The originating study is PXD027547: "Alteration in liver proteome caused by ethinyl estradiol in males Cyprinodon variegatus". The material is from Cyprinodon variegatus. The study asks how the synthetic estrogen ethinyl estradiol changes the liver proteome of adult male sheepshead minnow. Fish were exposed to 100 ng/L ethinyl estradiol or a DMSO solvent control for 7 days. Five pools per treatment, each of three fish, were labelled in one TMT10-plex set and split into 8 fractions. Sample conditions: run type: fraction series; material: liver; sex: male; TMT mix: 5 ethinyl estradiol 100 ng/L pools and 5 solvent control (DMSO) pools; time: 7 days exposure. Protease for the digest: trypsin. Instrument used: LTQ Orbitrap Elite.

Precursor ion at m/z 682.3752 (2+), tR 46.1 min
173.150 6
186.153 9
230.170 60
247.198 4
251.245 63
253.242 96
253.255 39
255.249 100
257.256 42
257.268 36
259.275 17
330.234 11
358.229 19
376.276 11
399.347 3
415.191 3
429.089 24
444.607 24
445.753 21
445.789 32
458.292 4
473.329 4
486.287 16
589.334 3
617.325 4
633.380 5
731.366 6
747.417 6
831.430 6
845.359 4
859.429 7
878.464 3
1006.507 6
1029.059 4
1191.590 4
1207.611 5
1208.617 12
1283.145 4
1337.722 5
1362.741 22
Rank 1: (+229.16)-QQMQNEK(+229.16)
Probability correct: 75%
Competing matches: (+229.16)-QQMNQEK(+229.16) (10%)
Two adjacent residues could be the other way round.
Neutral mass: 1362.736 Da
Peak labels (best match):
173.150 6 n/a
186.153 9 n/a
230.170 60 tag ion
247.198 4 n/a
251.245 63 n/a
253.242 96 n/a
253.255 39 n/a
255.249 100 n/a
257.256 42 n/a
257.268 36 n/a
259.275 17 n/a
330.234 11 a1
358.229 19 b1
376.276 11 y1
399.347 3 n/a
415.191 3 n/a
429.089 24 n/a
444.607 24 n/a
445.753 21 n/a
445.789 32 n/a
458.292 4 a2
473.329 4 n/a
486.287 16 b2
589.334 3 a3
617.325 4 b3
633.380 5 n/a
731.366 6 n/a
747.417 6 y4
831.430 6 a5
845.359 4 n/a
859.429 7 b5
878.464 3 y5
1006.507 6 y6
1029.059 4 n/a
1191.590 4 n/a
1207.611 5 n/a
1208.617 12 n/a
1283.145 4 n/a
1337.722 5 n/a
1362.741 22 n/a